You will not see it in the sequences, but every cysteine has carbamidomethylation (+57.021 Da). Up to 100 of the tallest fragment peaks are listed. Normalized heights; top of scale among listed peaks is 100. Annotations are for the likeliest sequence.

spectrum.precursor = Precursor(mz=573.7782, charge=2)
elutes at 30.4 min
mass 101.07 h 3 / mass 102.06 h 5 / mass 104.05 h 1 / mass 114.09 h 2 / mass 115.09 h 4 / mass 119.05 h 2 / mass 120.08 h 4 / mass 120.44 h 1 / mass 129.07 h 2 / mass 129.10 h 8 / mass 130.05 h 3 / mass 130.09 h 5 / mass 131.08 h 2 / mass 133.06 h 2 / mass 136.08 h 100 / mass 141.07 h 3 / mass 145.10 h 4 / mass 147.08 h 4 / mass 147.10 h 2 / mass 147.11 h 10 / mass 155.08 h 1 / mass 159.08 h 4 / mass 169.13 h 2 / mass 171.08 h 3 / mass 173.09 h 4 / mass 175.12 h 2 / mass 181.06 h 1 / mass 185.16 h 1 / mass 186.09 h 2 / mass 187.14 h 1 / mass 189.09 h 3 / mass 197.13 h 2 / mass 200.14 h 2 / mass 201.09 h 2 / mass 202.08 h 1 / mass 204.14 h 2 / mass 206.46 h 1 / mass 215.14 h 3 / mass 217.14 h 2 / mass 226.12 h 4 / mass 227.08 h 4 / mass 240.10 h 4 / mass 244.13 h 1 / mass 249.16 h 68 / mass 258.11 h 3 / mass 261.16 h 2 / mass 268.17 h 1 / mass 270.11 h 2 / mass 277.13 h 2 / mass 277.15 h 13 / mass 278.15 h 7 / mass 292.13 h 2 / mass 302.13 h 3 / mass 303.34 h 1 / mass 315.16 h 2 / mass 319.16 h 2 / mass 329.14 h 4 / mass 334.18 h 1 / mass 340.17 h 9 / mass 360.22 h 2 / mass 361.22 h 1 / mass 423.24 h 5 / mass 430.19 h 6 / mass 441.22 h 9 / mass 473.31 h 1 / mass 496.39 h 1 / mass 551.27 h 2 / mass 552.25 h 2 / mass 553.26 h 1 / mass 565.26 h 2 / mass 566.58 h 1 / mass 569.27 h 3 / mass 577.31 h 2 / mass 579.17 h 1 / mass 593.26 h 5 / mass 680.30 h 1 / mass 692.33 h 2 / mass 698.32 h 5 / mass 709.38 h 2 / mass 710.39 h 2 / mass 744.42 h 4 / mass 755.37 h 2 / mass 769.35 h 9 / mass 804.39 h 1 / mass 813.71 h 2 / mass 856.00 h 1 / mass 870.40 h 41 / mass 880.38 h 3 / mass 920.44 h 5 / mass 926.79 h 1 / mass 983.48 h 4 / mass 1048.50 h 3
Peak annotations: 147.11 [y1]; 278.15 [y2]; 441.22 [y3]; 569.27 [y4]; 698.32 [y5]; 769.35 [y6]; 870.40 [y7]; 983.48 [y8]; 277.15 [b2]; 129.10 [y1-H2O]; 130.09 [y1-NH3]; 551.27 [y4-H2O]; 552.25 [y4-NH3]; 249.16 [a2]; 565.26 [precursor-NH3(2+)]; 145.10 [int(TA-CO)]; 155.08 [int(TA-H2O)]; 173.09 [int(TA)]; 187.14 [int(IT-CO)]; 197.13 [int(IT-H2O)]; 201.09 [int(AE)]; 215.14 [int(IT)]; 240.10 [int(EQ-H2O)]; 258.11 [int(EQ)]; 292.13 [int(QY)]; 302.13 [int(TAE)]; 329.14 [int(AEQ)]; 430.19 [int(TAEQ)]; 101.07 [imm(Q)]; 102.06 [imm(E)]; 104.05 [imm(M)]; 136.08 [imm(Y)]
Possible sequences:
1) YITAEQYMK, almost certain
Modified residues: none; Elemental formula: C52H79N11O16S; Precursor mass error: -0.7 ppm; Intensity explained: 71%; Neutral mass: 1145.542 Da

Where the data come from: The protease here was trypsin. These are HCD spectra acquired on Q Exactive HF.